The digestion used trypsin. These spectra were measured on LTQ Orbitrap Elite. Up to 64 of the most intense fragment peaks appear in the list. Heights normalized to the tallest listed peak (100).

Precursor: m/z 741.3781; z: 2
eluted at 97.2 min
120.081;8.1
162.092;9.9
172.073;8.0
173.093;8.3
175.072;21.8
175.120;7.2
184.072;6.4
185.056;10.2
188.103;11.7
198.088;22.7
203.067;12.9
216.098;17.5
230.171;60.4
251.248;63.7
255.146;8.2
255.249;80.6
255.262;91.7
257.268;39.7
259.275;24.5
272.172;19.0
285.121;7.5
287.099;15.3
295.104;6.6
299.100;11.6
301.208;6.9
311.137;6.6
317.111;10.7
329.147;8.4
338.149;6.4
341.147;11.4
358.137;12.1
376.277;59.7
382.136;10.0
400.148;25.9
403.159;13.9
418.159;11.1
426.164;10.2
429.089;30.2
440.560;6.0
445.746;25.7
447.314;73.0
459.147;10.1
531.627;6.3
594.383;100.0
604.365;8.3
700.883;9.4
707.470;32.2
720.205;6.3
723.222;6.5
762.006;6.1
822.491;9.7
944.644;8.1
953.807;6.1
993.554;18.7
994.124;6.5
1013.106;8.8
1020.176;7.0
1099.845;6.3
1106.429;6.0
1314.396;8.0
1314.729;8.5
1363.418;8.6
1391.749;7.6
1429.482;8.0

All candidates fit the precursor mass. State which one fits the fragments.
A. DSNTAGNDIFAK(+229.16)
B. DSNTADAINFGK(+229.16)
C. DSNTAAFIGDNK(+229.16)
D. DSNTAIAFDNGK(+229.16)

DSNTAGNDIFAK(+229.16), labeled A.

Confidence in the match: almost certain, 99%
Interpreted peaks: 594.383 = y3+, 447.314 = y2+, 230.171 = tag ion, 376.277 = y1+, 707.470 = y4+, 400.148 = b4-H2O+, 175.072 = a2+, 993.554 = y7+, 287.099 = internal-GND, 203.067 = b2+, 358.137 = internal-AGND, 299.100 = b3-H2O+, 418.159 = b4+, 317.111 = b3+, 185.056 = b2-H2O+, 822.491 = y5+, 120.081 = immonium F